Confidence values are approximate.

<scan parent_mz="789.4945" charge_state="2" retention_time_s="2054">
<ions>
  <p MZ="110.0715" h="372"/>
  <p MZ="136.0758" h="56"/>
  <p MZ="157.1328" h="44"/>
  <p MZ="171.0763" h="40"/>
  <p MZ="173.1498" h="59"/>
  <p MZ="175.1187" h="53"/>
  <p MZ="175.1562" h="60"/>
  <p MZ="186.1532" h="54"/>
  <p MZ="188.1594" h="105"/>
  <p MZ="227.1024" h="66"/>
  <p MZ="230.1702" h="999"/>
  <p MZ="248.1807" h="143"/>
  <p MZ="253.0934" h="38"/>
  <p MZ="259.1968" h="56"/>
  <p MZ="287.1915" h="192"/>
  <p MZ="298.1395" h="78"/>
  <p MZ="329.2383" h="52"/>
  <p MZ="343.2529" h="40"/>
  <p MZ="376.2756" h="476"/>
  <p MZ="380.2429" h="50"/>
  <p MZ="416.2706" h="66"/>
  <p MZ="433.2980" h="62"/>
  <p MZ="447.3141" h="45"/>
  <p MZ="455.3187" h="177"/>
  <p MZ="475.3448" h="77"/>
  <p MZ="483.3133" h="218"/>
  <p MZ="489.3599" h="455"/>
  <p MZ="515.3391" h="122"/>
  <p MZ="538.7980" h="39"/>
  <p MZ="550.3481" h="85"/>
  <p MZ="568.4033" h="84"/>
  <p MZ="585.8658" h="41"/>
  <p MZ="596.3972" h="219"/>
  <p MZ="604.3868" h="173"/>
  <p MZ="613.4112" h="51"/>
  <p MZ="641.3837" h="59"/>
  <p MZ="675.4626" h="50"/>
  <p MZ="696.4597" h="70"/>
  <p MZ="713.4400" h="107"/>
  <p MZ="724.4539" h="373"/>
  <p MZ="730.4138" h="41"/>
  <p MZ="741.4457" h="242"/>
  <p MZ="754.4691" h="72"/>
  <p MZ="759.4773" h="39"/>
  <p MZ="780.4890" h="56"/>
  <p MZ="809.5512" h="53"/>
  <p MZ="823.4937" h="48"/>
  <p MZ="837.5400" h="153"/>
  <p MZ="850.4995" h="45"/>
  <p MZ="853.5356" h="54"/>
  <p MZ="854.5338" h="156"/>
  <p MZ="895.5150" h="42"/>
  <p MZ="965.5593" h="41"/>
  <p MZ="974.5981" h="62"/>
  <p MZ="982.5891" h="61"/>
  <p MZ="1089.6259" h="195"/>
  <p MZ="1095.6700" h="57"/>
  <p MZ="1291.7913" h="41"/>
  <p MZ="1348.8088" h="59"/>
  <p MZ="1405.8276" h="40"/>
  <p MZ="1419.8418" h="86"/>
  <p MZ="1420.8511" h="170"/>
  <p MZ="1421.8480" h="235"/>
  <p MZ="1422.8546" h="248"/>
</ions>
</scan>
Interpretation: [TMT6plex]-GPVLQLHDLK[TMT6plex]
Conf.: 99%
Theoretical neutral mass: 1576.9707 Da; Mass error: +2.4 ppm; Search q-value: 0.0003; Organism: Homo sapiens; Stretches of unproven order: P2-V3
Interpreted peaks:
110.0715  immonium H
230.1702  tag ion
253.0934  int(HD)
259.1968  a_1
287.1915  b_1
376.2756  y_1
455.3187  a_3
483.3133  b_3
489.3599  y_2
568.4033  a_4
596.3972  b_4
604.3868  y_3
696.4597  a_5
724.4539  b_5
741.4457  y_4
780.4890  p-H2O++
837.5400  b_6
854.5338  y_5
965.5593  y_6-NH3
974.5981  b_7
982.5891  y_6
1089.6259  b_8
1095.6700  y_7
1291.7913  y_9

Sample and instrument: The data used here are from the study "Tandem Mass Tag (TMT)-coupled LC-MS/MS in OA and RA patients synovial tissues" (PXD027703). Taxon: Homo sapiens. Sample details: run type: fraction series; material: synovial tissue; mixed groups: rheumatoid arthritis pools and osteoarthritis pools; extract: high pH reversed-phase peptide fraction. Proteins were subjected to digestion with trypsin. Instrument = Q Exactive; fragmentation = HCD.